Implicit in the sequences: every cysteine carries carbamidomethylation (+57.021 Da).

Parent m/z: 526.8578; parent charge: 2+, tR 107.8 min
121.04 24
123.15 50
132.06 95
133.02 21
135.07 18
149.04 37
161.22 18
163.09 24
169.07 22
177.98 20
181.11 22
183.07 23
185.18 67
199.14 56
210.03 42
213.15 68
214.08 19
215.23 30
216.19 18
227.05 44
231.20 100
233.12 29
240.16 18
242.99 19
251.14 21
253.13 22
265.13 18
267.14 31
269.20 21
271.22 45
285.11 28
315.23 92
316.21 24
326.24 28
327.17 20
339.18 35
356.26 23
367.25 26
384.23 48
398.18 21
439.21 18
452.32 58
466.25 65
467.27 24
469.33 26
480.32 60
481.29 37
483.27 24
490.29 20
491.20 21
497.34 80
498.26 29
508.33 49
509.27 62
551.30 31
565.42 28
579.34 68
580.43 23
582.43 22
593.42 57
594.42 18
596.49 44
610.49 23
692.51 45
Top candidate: LLGNVLVIVL, probability 90%; alternatively LLGNVIVIVL, probability 10%
Mass alone cannot separate the I and L versions.
Modified residues: none
Molecular formula: C51H93N11O12
Explained intensity: 23%
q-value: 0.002
Explained peaks under the best match:
132.06 → y1
231.20 → y2
227.05 → b2
398.18 → b4
497.34 → b5
610.49 → b6
213.15 → y2-H2O
326.24 → y3-H2O
199.14 → a2
498.26 → b5 iso1

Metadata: The digesting enzyme was trypsin. These are HCD spectra. The fragment scans are low resolution (about ±0.5 m/z).